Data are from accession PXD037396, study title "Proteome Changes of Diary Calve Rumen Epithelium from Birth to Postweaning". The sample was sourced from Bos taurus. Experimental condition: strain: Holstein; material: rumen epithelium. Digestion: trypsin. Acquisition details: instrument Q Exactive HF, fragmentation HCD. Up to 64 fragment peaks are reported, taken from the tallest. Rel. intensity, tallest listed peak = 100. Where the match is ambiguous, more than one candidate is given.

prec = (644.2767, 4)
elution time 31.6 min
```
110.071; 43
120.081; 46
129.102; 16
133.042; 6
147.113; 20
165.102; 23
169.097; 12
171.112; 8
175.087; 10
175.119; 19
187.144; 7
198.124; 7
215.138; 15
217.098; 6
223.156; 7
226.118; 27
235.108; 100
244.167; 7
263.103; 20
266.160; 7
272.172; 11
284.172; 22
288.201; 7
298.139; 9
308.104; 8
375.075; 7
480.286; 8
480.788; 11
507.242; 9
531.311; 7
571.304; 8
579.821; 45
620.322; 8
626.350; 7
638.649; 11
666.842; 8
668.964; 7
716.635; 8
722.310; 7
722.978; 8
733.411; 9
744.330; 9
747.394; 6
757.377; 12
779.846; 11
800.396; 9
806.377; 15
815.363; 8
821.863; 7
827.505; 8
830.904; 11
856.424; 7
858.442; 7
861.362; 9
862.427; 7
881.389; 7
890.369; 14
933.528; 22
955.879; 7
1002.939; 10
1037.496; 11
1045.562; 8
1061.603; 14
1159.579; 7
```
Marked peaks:
m/z 110.071: immonium H
m/z 120.081: immonium F
m/z 129.102: y1-H2O
m/z 133.042: immonium C(cam)
m/z 147.113: y1
m/z 235.108: a2
m/z 263.103: b2
m/z 266.160: y2-H2O
m/z 284.172: y2
m/z 668.964: y16(3+)
m/z 722.310: y17(3+)
m/z 821.863: y13(2+)
m/z 881.389: y14-H2O(2+)
m/z 1002.939: y16(2+)
Hits:
- DFFC(cam)PQHSEC(cam)IC(cam)HVC(cam)VVDHK: 90%
Theoretical neutral mass: 2573.0708 Da
Precursor mass error: +2.7 ppm
Cleavages seen: 6 of 19
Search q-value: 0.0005
Species: Bos taurus
Precursor neutral mass: 2573.078 Da
Residues whose order the peaks leave open: D1-F2, P5-H7, S8-D18